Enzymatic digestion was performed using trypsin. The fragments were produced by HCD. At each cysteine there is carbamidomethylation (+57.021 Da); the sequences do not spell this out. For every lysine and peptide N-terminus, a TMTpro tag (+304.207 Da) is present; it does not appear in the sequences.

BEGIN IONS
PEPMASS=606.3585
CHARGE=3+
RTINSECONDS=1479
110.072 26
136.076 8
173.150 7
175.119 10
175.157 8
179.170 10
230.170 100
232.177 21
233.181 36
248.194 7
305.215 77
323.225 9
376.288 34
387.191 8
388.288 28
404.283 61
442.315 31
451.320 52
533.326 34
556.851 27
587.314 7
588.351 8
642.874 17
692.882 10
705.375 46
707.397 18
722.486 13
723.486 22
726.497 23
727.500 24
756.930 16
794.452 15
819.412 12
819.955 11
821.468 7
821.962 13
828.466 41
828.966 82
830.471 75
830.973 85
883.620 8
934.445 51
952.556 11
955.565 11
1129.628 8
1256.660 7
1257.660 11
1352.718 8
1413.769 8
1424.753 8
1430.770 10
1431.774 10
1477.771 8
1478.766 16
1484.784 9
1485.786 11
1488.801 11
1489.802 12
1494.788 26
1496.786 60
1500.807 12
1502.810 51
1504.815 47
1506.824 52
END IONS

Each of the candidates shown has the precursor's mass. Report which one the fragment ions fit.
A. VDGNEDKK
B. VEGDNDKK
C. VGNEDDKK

The answer is B.

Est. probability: 0.99
Fragment ions:
451.320  y1
883.620  y2
442.315  y2 2+
556.851  y4 2+
642.874  y6 2+
707.397  y7 2+
404.283  b1
533.326  b2
705.375  b4
819.412  b5
934.445  b6
376.288  a1
305.215  tag ion